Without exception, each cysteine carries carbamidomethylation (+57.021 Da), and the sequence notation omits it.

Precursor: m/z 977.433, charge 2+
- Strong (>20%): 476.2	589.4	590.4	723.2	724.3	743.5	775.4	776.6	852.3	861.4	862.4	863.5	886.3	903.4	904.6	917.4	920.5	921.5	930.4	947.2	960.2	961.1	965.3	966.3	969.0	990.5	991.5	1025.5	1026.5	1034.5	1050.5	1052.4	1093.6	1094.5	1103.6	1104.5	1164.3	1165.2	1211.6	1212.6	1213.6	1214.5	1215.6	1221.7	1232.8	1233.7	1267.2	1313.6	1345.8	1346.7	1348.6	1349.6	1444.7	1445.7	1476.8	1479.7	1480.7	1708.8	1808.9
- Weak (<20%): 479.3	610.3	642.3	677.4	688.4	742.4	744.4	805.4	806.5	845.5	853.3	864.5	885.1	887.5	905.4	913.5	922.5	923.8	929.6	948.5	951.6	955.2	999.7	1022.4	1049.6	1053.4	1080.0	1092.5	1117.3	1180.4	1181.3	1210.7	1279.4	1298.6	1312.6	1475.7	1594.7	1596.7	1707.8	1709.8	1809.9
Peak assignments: none made
Hits: unknown
Precursor neutral mass: 1952.851 Da

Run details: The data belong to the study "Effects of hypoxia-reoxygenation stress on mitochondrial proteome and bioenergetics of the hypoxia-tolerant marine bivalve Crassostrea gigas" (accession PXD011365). Origin (species): Magallana gigas. Conditions of this sample: material: gill mitochondria; extract: phosphoprotein-enriched mitochondrial proteins. Digestion protease: trypsin. The fragment scans are low resolution (about ±0.5 m/z).